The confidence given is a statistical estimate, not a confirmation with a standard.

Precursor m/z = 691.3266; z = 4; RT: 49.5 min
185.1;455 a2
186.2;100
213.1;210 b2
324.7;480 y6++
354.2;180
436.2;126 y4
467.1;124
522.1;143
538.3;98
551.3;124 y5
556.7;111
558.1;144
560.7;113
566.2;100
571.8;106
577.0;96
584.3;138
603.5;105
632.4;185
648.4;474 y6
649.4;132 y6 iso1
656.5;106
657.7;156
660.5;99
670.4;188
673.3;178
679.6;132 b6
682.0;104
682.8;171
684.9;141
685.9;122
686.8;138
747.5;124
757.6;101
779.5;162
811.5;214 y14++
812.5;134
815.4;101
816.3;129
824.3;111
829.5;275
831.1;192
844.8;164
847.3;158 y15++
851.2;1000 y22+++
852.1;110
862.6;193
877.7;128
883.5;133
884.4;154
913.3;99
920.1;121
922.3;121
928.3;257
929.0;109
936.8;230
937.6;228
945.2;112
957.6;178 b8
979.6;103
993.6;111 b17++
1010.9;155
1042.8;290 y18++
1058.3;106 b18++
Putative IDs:
1. LVSEHIYDLAMM(+15.99)SHQTLEPDAM(+15.99)AK (confidence 50%)
2. LVSEHIYDLAM(+15.99)MSHQTLEPDAM(+15.99)AK (confidence 45%)
Protein: Heat shock protein Hsp90 (Ccel_0492, B8I6I2) | Residues: 598-621 | Precursor neutral mass: 2761.277 Da

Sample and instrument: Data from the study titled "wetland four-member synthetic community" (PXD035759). Recorded for this sample: organism: Ruminiclostridium cellulolyticum + Desulfovibrio vulgaris + Methanospirillum hungatei + Methanosaeta concilii; strain: H10 + Hildenborough + JF-1 + GP6; material: cells (quad-culture cell pellet); medium: modified VM medium with 10 g/L cellulose. enzyme=trypsin. The spectra come from LTQ Orbitrap Elite, and fragmentation was by HCD. The fragment scans are low resolution (about ±0.5 m/z).